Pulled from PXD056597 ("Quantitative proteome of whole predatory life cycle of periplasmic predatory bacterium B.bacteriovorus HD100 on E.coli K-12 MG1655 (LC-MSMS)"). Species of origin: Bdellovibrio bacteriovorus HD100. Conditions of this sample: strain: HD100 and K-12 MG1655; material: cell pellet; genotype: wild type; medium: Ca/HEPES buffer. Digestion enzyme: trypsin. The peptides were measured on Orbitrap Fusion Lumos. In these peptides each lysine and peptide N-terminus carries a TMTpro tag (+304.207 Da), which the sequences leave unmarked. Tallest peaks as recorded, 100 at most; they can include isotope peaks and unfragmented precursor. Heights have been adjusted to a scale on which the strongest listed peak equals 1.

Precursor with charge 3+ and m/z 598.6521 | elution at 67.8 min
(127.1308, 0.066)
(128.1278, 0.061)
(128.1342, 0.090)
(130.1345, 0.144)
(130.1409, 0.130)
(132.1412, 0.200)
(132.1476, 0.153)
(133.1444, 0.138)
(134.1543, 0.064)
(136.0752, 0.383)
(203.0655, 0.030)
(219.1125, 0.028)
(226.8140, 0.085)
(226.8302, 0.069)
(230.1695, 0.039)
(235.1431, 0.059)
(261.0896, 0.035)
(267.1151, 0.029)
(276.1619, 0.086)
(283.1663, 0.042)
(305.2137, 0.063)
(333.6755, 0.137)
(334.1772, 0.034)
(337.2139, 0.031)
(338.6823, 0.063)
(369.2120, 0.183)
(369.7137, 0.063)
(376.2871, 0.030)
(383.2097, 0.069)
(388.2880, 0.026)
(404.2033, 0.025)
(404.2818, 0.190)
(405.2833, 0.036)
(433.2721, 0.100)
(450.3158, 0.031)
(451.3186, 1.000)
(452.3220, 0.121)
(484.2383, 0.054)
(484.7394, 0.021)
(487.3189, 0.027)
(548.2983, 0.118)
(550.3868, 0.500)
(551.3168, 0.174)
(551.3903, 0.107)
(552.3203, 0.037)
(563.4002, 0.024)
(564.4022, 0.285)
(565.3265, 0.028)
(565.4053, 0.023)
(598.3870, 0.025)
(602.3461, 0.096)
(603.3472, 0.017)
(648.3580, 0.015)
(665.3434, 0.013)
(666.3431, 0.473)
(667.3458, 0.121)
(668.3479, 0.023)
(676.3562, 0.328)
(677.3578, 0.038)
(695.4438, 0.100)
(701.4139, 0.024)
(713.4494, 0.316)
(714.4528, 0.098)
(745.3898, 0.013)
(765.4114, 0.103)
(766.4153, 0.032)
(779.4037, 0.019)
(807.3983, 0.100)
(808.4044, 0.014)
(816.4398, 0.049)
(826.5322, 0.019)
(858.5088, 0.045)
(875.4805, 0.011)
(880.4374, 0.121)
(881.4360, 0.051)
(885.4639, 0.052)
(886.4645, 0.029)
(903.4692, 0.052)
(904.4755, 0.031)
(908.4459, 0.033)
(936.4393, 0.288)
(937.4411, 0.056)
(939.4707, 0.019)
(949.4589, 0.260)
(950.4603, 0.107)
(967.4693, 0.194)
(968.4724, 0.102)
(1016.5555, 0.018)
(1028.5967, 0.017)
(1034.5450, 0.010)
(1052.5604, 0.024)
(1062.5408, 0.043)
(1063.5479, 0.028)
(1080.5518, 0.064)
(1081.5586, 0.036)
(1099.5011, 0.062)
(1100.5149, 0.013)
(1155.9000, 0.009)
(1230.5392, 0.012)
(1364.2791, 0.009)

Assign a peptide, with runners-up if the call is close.
#1 QDQMEYMLK [high, 99%]

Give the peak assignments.
127.1308 → tag reporter
128.1278 → tag reporter
128.1342 → tag reporter
130.1345 → tag reporter
130.1409 → tag reporter
132.1412 → tag reporter
132.1476 → tag reporter
133.1444 → tag reporter
134.1543 → tag reporter
136.0752 → Imm-Y
261.0896 → internal-ME
305.2137 → intact tag
433.2721 → b1
451.3186 → y1
452.3220 → y1+i
548.2983 → b2
564.4022 → y2
565.4053 → y2+i
648.3580 → a3
676.3562 → b3
677.3578 → b3+i
695.4438 → y3
779.4037 → a4
807.3983 → b4
808.4044 → b4+i
858.5088 → y4
908.4459 → a5
936.4393 → b5
937.4411 → b5+i
1099.5011 → b6
1230.5392 → b7

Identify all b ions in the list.
b1, b2, b3, b4, b5, b6 and b7.

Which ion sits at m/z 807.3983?
m/z 807.3983 is assigned as b4, that is, the first 4 residues (QDQM), charge 1+.